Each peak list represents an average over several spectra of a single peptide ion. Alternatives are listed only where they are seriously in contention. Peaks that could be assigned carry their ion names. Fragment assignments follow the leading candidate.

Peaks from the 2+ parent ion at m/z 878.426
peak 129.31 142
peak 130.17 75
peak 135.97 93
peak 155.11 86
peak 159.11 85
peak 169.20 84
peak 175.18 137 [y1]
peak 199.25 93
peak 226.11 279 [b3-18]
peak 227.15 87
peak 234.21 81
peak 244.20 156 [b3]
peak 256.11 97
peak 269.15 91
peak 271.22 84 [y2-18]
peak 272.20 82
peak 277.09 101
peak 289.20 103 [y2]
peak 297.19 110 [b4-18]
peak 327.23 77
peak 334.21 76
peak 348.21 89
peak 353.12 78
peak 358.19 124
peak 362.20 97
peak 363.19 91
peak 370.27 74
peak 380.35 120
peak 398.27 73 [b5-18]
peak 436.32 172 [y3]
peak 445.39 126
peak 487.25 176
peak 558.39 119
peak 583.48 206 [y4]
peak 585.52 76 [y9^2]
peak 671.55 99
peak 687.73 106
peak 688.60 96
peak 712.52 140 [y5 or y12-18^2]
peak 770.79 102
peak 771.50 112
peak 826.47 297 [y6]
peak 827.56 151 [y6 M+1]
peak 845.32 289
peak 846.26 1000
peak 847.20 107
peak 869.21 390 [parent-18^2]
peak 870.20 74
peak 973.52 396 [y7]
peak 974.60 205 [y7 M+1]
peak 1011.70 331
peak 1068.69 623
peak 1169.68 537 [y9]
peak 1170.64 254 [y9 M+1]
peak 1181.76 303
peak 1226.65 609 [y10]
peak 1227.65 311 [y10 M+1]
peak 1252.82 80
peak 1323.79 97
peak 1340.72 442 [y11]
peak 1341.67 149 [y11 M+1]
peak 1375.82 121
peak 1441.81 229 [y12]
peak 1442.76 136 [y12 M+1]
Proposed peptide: AATATNGPVFNEFFNR 0.99
Modified residues: none
Calculated mass: 1754.8376 Da
Order not fixed by the main ion series: A1-T3, P8-V9, N11-E12

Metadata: The sample derives from Zea mays. The fragmentation method was HCD. The fragment scans are low resolution (about ±0.5 m/z).